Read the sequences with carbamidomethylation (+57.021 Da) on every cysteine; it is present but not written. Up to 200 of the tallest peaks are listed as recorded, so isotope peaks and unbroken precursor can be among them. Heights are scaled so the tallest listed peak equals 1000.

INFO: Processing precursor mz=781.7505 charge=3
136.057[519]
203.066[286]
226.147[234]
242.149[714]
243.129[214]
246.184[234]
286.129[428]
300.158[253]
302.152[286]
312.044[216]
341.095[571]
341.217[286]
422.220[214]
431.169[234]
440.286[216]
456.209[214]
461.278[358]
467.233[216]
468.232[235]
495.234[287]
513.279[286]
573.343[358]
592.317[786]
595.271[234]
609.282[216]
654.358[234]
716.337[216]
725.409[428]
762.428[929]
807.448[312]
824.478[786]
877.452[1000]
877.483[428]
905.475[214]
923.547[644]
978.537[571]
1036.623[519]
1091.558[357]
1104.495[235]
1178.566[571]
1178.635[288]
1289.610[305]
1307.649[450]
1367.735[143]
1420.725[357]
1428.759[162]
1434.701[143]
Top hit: VAAVVNNGVVLESDVDGLMQSVK (99%)
Mods: none
Share of listed intensity explained: 54%
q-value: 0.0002
Protein: Chaperone SurA (surA, P0ABZ8)
Observed mass: 2342.230 Da
Matched peaks:
* 246.184 = y2
* 461.278 = y4
* 592.317 = y5
* 762.428 = y7
* 877.452 = y8
* 1091.558 = y10
* 1178.566 = y11
* 1307.649 = y12
* 1420.725 = y13
* 242.149 = b3
* 341.217 = b4
* 440.286 = b5
* 725.409 = b8
* 824.478 = b9
* 923.547 = b10
* 1036.623 = b11
* 1367.735 = b14
* 1289.610 = y12-H2O
* 807.448 = b9-NH3

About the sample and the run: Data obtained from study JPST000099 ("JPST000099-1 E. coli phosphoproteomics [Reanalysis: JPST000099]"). Organism(s): Escherichia coli. Sample conditions: extract: phosphopeptide enrichment. The digesting enzyme was trypsin. The spectra were recorded on TripleTOF 5600.